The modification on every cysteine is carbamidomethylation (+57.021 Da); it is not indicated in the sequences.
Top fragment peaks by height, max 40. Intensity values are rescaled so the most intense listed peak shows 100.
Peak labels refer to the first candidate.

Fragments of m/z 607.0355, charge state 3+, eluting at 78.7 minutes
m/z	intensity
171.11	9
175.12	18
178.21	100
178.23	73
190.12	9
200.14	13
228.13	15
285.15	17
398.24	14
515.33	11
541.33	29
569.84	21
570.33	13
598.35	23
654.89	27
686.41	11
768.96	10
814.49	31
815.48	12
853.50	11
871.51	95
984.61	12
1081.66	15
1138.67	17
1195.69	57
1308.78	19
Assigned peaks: 171.11 -> b2 | 175.12 -> y1 | 200.14 -> internal-IN-28 | 228.13 -> internal-IN | 285.15 -> internal-GIN | 398.24 -> b4 | 515.33 -> y4 | 541.33 -> y9^2 | 569.84 -> y10^2 | 598.35 -> y11^2 | 654.89 -> y12^2 | 814.49 -> y6 | 853.50 -> y16^2 | 871.51 -> y7 | 984.61 -> y8 | 1081.66 -> y9 | 1138.67 -> y10 | 1195.69 -> y11 | 1308.78 -> y12
Candidate peptides:
1. LGINLLGGPLGGK(gg)QVIR (0.99)
Elemental formula: C81H143N25O22
Explained intensity: 66%
Bonds covered: 12 of 16
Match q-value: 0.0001
Source protein: Serine/threonine-protein kinase Nek9 (NEK9, Q8TD19)
Protein positions: 638-654
Taxon: Homo sapiens
Residues whose order the peaks leave open: I3-N4, G12-K13, Q14-I16

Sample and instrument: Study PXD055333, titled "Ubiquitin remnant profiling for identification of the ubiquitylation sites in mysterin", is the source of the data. The sample is from Homo sapiens. Proteolytic enzyme: trypsin. Fragmentation by HCD; spectra measured on Orbitrap Fusion Lumos.